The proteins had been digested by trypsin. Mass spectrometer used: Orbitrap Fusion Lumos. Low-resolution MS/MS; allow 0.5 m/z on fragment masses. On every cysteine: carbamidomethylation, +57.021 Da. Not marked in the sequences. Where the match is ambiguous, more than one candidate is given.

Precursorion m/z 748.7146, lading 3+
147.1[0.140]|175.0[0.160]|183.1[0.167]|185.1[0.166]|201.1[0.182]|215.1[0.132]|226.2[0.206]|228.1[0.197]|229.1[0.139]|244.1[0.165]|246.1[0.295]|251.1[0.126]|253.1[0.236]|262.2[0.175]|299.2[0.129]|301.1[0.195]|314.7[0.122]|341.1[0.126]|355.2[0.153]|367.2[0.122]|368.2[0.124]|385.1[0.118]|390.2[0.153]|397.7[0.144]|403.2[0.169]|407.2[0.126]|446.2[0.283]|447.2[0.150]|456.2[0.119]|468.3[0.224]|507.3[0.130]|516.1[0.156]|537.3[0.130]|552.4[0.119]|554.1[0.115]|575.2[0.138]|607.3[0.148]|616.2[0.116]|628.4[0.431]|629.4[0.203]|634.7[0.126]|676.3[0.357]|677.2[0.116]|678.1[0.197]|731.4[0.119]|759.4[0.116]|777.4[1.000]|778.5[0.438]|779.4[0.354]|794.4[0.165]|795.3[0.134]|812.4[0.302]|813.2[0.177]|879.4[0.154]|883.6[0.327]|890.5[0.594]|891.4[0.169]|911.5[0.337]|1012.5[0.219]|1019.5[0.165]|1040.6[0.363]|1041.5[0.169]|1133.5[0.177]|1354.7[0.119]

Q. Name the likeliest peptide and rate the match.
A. VRVLCPSVEANEITTEAEAR
Reliability: confident
Lower-ranked matches: n/a

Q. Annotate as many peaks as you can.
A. 175.0 y1; 228.1 a2 or y2-H2O; 246.1 y2; 314.7 b5²⁺; 355.2 b3; 407.2 b7²⁺; 446.2 y4; 456.2 b8²⁺; 468.3 b4; 575.2 y5; 628.4 b5; 629.4 b5 M+1; 676.3 y6; 677.2 y6 M+1; 678.1 b12²⁺; 777.4 y7; 778.5 y7 M+1; 794.4 b7-H2O; 812.4 b7; 813.2 b7 M+1; 890.5 y8; 891.4 y8 M+1; 911.5 b8; 1012.5 a9; 1019.5 y9; 1040.6 b9; 1041.5 b9 M+1; 1133.5 y10; 1354.7 b12

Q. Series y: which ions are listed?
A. y1, y2, y4, y5, y6, y7, y8, y9 and y10.

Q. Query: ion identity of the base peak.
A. The ion at m/z 777.4 is y7, corresponding to the last 7 residues (TTEAEAR), charge 1+.